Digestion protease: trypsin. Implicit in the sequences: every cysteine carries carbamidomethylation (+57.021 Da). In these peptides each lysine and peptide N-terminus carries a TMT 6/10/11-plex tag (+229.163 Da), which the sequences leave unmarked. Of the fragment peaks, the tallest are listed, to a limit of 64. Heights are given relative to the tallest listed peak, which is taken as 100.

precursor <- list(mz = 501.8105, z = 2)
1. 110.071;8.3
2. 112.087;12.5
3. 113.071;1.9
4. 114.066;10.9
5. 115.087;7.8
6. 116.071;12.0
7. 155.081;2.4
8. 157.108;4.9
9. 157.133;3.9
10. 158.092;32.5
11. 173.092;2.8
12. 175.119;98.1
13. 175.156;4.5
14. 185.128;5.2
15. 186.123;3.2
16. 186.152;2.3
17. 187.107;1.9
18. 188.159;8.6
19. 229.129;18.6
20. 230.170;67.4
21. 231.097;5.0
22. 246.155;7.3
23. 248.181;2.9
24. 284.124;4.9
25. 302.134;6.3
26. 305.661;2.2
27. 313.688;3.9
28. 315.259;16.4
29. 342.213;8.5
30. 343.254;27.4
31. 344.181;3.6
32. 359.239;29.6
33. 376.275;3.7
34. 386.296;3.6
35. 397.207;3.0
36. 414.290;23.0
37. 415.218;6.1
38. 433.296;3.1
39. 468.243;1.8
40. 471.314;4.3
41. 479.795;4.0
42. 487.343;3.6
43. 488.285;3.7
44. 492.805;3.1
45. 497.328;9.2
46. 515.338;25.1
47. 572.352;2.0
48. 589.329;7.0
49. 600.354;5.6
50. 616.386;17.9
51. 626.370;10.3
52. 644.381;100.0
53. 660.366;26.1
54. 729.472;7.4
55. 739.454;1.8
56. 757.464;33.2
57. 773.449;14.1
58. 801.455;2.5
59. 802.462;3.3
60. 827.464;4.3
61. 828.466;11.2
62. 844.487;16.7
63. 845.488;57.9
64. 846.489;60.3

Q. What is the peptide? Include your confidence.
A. LATELAR
Assignment confidence: confident
Competing matches: -

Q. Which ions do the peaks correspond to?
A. {"b4": 644.38, "y1": 175.12, "cleaved tag": 230.17, "b5": 757.46, "y1-17": 158.09, "y3": 359.24, "b1": 343.25, "y6": 660.37, "b3": 515.34, "b2": 414.29, "y2-17": 229.13, "a4": 616.39, "a1": 315.26, "immonium R-17": 112.09, "b4-18": 626.37, "b3-18": 497.33, "y3-17": 342.21, "a5": 729.47, "y2": 246.16, "y5": 589.33, "internal ATE": 302.13, "internal ATEL": 415.22, "internal LA": 185.13, "internal TE": 231.10, "y1-18": 157.11, "internal ATE-18": 284.12, "internal LA-28": 157.13, "y4": 488.29, "a3": 487.34, "a2": 386.30, "internal TEL": 344.18, "parent-18(2+)": 492.81, "internal AT": 173.09, "internal AT-18": 155.08, "b5-18": 739.45}